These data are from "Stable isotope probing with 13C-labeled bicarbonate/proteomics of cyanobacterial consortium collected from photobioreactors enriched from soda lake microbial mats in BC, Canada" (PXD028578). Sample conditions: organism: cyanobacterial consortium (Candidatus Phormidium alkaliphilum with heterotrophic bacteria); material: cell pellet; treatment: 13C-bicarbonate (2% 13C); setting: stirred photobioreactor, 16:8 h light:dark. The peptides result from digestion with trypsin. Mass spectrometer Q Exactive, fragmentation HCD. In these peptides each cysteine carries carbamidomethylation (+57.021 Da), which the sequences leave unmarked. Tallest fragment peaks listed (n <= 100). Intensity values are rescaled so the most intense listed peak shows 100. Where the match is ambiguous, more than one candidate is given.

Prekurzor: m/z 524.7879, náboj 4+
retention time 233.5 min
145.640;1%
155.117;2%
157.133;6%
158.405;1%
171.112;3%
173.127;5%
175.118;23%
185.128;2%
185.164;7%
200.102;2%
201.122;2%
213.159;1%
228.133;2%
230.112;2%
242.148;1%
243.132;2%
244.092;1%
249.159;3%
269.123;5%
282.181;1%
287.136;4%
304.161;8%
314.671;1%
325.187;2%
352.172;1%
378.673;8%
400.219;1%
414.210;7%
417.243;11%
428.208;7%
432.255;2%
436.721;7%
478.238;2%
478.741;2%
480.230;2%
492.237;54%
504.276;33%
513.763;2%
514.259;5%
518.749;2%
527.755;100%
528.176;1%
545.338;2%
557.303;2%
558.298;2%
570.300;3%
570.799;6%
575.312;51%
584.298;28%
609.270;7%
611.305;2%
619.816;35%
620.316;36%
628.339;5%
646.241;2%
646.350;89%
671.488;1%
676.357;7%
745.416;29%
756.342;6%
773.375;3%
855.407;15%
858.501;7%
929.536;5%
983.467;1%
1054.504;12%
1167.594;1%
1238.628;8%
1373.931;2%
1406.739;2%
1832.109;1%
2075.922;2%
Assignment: DRHAEFVQALALVAASLER
Match probability: 99%
Theoretical neutral mass: 2095.1174 Da
Precursor mass error: +2.4 ppm
Cleavages seen: 15 of 18
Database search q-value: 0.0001
Residues whose order the peaks leave open: D1-A4
Ions assigned:
175.118: y1
304.161: y2
417.243: y3
504.276: y4
575.312: y5
646.350: y6
745.416: y7
858.501: y8
929.536: y9
480.230: b4
609.270: b5
756.342: b6
378.673: b6²⁺
855.407: b7
428.208: b7²⁺
983.467: b8
492.237: b8²⁺
1054.504: b9
527.755: b9²⁺
352.172: b9³⁺
1167.594: b10
584.298: b10²⁺
1238.628: b11
619.816: b11²⁺
676.357: b12²⁺
287.136: y2-NH3
400.219: y3-NH3
557.303: y5-H2O
628.339: y6-H2O
314.671: y6-H2O²⁺
518.749: b9-H2O²⁺
611.305: b11-NH3²⁺
157.133: internal AL-CO
171.112: internal VA
173.127: internal SL-CO
185.128: internal AL
185.164: internal LV-CO
200.102: internal QA
201.122: internal SL
213.159: internal LV
228.133: internal VQ
230.112: internal AAS
242.148: internal VAA
243.132: internal LE
620.316: b11²⁺ iso1